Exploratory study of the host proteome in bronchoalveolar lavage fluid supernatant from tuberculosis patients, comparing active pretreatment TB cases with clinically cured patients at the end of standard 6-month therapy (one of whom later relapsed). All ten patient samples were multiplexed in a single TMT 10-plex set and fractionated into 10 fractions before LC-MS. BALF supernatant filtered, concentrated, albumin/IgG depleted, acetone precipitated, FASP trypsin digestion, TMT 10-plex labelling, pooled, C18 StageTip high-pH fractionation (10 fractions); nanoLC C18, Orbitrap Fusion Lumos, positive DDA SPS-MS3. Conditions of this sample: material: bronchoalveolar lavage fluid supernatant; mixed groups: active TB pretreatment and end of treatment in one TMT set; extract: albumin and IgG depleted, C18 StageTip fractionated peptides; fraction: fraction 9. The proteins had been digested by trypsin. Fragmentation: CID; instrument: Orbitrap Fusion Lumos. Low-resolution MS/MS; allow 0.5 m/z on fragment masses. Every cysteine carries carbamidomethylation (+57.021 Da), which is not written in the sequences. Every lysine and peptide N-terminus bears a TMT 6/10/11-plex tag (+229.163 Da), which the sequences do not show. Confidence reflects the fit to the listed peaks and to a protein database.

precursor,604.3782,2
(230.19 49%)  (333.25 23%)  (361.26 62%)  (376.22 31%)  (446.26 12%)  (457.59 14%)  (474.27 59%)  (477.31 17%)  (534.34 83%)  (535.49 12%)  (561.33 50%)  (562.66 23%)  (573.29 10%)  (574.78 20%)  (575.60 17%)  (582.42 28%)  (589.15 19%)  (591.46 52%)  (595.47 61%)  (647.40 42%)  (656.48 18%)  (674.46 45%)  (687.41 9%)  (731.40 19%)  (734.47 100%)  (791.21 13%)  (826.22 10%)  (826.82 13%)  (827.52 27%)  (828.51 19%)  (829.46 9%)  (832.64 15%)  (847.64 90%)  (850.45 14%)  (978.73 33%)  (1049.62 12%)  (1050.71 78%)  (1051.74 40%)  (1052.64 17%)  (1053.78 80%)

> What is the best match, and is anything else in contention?
MLSLGTK [99%]

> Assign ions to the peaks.
333.25: a1+
361.26: b1+
376.22: y1+
446.26: a2+
474.27: b2+
477.31: y2+
534.34: y3+
535.49: y3+ isotope
561.33: b3+
595.47: prec-H2O++
647.40: y4+
656.48: b4-H2O+
674.46: b4+
731.40: b5+
734.47: y5+
847.64: y6+